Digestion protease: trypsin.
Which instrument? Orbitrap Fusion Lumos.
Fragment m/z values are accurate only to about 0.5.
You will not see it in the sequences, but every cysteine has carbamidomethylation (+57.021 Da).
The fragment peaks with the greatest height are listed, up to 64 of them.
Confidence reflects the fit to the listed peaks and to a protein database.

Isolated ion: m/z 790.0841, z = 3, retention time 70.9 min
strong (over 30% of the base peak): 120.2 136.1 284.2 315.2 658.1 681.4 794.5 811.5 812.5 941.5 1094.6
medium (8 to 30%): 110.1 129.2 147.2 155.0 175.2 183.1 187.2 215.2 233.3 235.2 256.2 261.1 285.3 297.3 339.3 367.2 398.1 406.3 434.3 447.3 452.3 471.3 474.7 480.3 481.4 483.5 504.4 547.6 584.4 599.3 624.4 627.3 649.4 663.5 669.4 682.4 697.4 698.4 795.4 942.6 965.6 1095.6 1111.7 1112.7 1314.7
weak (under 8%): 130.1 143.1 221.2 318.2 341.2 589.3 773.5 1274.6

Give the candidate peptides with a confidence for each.
1. ALRDQLNPGEYGLFLGTAHPAK, probability 99%

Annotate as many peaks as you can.
110.1 immonium H | 120.2 immonium F | 129.2 y1-H2O | 136.1 immonium Y | 147.2 y1 | 315.2 y3 | 341.2 b3 | 406.3 b7 2+ | 434.3 y4-H2O | 452.3 y4 | 471.3 y9 2+ | 483.5 b9 2+ | 584.4 b5 | 624.4 y6 | 658.1 b12 2+ | 663.5 y7-H2O | 669.4 a6 | 681.4 y7 | 682.4 y7 isotope | 697.4 b6 | 698.4 b6 isotope | 794.5 y8 | 795.4 y8 isotope | 811.5 b7 | 812.5 b7 isotope | 941.5 y9 | 942.6 y9 isotope | 965.6 b9 | 1094.6 b10 | 1095.6 b10 isotope | 1111.7 y11 | 1112.7 y11 isotope | 1274.6 y12 | 1314.7 b12

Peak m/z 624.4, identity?
m/z 624.4 is labelled y6, which refers to the last 6 residues (TAHPAK), charge 1+.

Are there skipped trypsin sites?
Yes: after R3 (1 in all).

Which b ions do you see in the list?
b3, b5, b6, b7, b9, b10 and b12.

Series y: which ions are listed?
y1, y3, y4, y6, y7, y8, y9, y11 and y12.